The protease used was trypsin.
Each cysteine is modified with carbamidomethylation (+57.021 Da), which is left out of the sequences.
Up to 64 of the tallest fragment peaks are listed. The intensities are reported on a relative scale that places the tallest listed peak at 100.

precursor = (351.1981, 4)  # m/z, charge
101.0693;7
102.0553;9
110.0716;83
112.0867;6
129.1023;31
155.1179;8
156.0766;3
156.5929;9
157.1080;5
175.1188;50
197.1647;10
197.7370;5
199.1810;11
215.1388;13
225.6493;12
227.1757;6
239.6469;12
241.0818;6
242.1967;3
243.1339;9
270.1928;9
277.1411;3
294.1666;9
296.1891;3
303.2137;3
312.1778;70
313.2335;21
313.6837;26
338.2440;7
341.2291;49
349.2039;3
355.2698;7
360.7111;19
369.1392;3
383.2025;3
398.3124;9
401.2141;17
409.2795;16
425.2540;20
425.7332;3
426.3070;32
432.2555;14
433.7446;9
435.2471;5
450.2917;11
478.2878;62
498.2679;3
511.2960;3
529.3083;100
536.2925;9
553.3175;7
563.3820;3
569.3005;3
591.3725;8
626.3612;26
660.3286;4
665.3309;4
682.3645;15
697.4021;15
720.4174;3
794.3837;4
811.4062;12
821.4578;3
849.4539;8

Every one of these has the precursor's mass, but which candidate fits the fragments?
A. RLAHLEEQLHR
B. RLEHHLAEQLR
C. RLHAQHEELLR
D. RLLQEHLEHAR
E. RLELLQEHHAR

RLAHLEEQLHR, candidate A. Counting the matched b and y ions gives 15 for A, 4 for B, 5 for C, 2 for D and 2 for E.

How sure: firm, 99%
Peak labels: 101.0693 is imm(Q), 102.0553 is imm(E), 110.0716 is imm(H), 112.0867 is imm(R-NH3), 156.5929 is y2(2+), 157.1080 is y1-H2O, 175.1188 is y1, 215.1388 is int(LE-CO), 239.6469 is b4(2+), 242.1967 is a2, 243.1339 is int(LE), 270.1928 is b2, 294.1666 is y2-H2O, 296.1891 is b5(2+), 312.1778 is y2, 313.2335 is a3, 341.2291 is b3, 360.7111 is b6(2+), 450.2917 is a4, 478.2878 is b4, 536.2925 is y4-NH3, 553.3175 is y4, 591.3725 is b5, 665.3309 is y5-NH3, 682.3645 is y5, 720.4174 is b6, 794.3837 is y6-NH3, 811.4062 is y6, 821.4578 is a7, 849.4539 is b7